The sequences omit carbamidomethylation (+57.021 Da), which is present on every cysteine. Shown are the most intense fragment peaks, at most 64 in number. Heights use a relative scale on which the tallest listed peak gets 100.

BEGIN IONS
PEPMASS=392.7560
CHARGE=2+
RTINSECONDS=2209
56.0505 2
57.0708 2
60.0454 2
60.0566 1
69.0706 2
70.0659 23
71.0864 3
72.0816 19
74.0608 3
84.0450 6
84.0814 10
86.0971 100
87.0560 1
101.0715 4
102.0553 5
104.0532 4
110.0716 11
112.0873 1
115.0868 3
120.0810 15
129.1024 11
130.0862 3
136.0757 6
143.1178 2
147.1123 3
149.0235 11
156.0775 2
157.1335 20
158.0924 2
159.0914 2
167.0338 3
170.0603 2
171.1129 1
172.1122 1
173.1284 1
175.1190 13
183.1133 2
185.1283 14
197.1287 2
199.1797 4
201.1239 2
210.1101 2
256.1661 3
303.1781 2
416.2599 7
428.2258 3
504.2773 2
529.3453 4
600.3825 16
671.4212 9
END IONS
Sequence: LAALLQR
How sure: confident
PTMs: none; Chemical formula: C35H65N11O9; Precursor mass error: +1.0 ppm; Observed mass: 783.497 Da; Order taken from the database: none
Fragment assignments:
84.0450: immonium Q-17
86.0971: immonium L/I
101.0715: immonium Q
112.0873: immonium R-17
157.1335: a2
158.0924: y1-17
175.1190: y1
185.1283: b2
256.1661: b3
303.1781: y2
416.2599: y3
529.3453: y4
600.3825: y5
671.4212: y6

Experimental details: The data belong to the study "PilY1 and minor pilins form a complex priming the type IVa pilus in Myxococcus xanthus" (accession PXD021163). The sample under study is from Myxococcus xanthus DK 1622. The protease used was trypsin. Instrument = Q Exactive.